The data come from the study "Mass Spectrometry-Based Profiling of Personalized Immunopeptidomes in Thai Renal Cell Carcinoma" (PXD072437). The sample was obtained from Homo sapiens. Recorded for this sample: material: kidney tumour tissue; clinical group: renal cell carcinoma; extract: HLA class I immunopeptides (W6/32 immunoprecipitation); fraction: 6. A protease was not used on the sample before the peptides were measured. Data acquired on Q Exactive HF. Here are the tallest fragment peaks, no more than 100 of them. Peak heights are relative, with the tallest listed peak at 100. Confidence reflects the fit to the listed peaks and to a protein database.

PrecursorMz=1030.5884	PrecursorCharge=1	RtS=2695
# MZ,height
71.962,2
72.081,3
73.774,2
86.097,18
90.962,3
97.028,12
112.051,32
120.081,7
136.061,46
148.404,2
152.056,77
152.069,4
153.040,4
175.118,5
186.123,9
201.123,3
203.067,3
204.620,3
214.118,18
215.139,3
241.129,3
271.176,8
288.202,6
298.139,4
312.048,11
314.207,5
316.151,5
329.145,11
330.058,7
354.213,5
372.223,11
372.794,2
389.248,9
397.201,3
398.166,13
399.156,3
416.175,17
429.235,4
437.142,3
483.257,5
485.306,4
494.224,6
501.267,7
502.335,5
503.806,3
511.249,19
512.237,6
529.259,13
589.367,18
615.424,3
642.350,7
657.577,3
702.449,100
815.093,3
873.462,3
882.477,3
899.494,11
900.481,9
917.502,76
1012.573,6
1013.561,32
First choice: NVDSLITRL (almost certain, 99%)
Modifications: none
Chemical formula: C44H79N13O15
Calculated mass: 1029.5819 Da
Precursor error: -0.7 ppm
Bond coverage: 7 of 8
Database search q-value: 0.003
From protein: Serine/threonine-protein phosphatase PP1-beta catalytic subunit (PPP1CB, P62140)
Organism: Homo sapiens
Fragment ions: immonium V = 72.081, immonium L/I = 86.097, a2 = 186.123, int. SL = 201.123, int. DS = 203.067, b2 = 214.118, int. IT = 215.139, y2 = 288.202, int. DSL-H2O = 298.139, int. SLI = 314.207, int. DSL = 316.151, b3 = 329.145, y3 = 389.248, b4-H2O = 398.166, b4-NH3 = 399.156, b4 = 416.175, int. DSLI = 429.235, y4-NH3 = 485.306, a5 = 501.267, y4 = 502.335, b5-H2O = 511.249, b5-NH3 = 512.237, b5 = 529.259, y5 = 615.424, b6 = 642.350, y6 = 702.449, b8-NH3 = 882.477, b8 = 899.494, precursor-H2O = 1012.573, precursor-NH3 = 1013.561